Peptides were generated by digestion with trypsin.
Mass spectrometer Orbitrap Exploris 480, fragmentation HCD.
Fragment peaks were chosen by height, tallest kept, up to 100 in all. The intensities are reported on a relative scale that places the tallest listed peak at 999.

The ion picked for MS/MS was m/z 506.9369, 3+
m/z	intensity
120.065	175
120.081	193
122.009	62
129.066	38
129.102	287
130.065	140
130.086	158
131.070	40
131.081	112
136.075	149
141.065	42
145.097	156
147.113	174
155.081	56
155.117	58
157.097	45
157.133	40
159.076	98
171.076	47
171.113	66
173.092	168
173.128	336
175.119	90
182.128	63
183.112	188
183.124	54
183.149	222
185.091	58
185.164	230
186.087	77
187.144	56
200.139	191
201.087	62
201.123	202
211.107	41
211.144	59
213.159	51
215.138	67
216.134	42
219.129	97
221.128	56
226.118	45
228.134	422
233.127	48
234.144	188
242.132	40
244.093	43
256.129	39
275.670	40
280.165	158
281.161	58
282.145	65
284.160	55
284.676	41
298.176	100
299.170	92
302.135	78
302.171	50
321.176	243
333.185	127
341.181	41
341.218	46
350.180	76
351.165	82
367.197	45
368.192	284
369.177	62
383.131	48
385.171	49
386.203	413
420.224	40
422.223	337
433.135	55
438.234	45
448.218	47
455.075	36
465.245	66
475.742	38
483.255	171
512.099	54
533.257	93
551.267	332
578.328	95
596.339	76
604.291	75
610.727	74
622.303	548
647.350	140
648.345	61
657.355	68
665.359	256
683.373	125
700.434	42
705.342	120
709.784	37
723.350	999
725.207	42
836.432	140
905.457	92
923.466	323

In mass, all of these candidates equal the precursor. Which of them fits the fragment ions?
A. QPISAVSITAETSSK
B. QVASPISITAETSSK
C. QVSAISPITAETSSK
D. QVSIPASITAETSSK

B, namely QVASPISITAETSSK.

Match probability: 99%
Fragment matches:
129.102: y1-18
130.086: y1-17
131.081: int. AS-28
141.065: int. AS-18
145.097: int. TA-28
147.113: y1
155.081: int. TA-18
157.097: int. SP-28
159.076: int. AS
171.113: int. VA
173.092: int. TA
173.128: int. IS-28
183.112: int. IS-18
183.149: int. PI-28
185.091: int. SP
187.144: int. IT-28
200.139: a2
201.087: int. AE
201.123: int. IS
211.107: b2-17
211.144: int. PI
215.138: int. IT
216.134: y2-18
228.134: b2
234.144: y2
256.129: int. ASP
280.165: int. SPI-18
281.161: b3-18
282.145: b3-17
284.160: int. SIT-18
298.176: int. SPI
299.170: b3
302.135: int. TAE
302.171: int. SIT
321.176: y3
368.192: b4-18
369.177: b4-17
386.203: b4
422.223: y4
465.245: b5-18
483.255: b5
533.257: y5-18
551.267: y5
578.328: b6-18
596.339: b6
604.291: y6-18
622.303: y6
665.359: b7-18
683.373: b7
705.342: y7-18
723.350: y7
836.432: y8
905.457: y9-18
923.466: y9